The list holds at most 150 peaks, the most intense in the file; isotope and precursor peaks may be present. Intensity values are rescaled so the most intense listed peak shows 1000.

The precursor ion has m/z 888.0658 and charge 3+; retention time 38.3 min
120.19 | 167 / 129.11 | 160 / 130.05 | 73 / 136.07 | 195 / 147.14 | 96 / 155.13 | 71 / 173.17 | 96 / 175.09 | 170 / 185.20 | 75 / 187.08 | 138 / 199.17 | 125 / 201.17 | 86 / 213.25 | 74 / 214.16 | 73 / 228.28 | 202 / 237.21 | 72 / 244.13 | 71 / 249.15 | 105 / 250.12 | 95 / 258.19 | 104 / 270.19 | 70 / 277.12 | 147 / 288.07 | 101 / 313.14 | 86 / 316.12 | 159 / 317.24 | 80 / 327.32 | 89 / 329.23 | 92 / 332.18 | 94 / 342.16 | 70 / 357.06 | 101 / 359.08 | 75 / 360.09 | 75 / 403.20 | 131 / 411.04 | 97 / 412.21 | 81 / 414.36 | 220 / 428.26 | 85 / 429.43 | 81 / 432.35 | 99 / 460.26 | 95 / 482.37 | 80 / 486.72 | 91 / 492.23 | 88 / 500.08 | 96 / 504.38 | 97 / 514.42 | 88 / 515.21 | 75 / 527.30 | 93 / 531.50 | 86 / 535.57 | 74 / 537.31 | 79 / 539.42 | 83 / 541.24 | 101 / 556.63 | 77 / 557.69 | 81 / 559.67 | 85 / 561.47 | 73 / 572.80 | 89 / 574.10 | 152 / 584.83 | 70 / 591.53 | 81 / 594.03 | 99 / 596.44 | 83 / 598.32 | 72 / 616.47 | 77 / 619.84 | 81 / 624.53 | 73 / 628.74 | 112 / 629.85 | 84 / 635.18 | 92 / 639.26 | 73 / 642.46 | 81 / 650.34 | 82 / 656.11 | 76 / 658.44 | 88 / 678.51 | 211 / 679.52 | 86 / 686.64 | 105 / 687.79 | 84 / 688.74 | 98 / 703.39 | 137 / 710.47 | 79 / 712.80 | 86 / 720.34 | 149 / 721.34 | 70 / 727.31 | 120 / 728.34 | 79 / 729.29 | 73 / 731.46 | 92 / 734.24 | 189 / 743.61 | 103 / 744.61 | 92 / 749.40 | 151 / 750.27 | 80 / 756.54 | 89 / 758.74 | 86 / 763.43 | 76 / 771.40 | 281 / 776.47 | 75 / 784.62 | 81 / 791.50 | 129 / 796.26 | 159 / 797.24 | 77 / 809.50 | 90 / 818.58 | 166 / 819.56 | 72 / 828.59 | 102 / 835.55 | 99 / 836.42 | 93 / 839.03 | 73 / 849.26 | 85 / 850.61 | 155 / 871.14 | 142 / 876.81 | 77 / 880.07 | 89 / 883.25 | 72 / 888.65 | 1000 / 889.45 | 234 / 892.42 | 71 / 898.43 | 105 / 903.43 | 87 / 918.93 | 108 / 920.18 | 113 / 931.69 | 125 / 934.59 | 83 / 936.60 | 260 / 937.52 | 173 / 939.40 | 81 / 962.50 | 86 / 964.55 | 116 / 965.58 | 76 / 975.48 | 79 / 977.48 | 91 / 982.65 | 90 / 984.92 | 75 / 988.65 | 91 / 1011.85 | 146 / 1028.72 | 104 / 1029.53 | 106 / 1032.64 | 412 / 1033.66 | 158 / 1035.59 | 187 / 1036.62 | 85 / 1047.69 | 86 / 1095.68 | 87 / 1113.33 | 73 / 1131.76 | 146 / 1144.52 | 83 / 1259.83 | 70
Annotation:
175.09,y1 +R
504.38,y4 +SIE
720.34,y6 +SE
835.55,y7 +D
1029.53,y9 +GH
1144.52,y10 +D
686.64,y12^2+ +NI
1011.85,y17^2+
796.26,y20^3+ +SYN
277.12,b2 +FE
527.30,b4 +SY
703.39,b11^2+
749.40,b19^3+
249.15,a2
120.19,imm(F)
136.07,imm(Y)
721.34,y6 iso1
Suggested sequence: FESYNWHVLDNIDGHDSESIER - secure
Bond coverage: 12 of 21; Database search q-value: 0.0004; Protein match: Transketolase (tkt, P57195); Neutral mass: 2661.176 Da

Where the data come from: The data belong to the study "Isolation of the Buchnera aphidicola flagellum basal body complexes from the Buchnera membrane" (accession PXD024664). The sample originates from Buchnera aphidicola str. APS (Acyrthosiphon pisum). Buchnera cells isolated from pea aphids, lysed (lysozyme, EDTA, Triton, DNase), pH 10, 5000g spins, 30,000g pellet in TET buffer; SDS-PAGE bands excised; C18 nanoLC-MS/MS on Orbitrap Fusion, HCD; SEQUEST/Proteome Discoverer. Conditions of this sample: strain: APS (symbiont of Acyrthosiphon pisum); material: Buchnera cells isolated from pea aphids; host: Acyrthosiphon pisum line LSR1, 4th instar. enzyme=trypsin. The experiment used Orbitrap Fusion as its mass spectrometer. Fragment masses are of low resolution, good to about 0.5 m/z.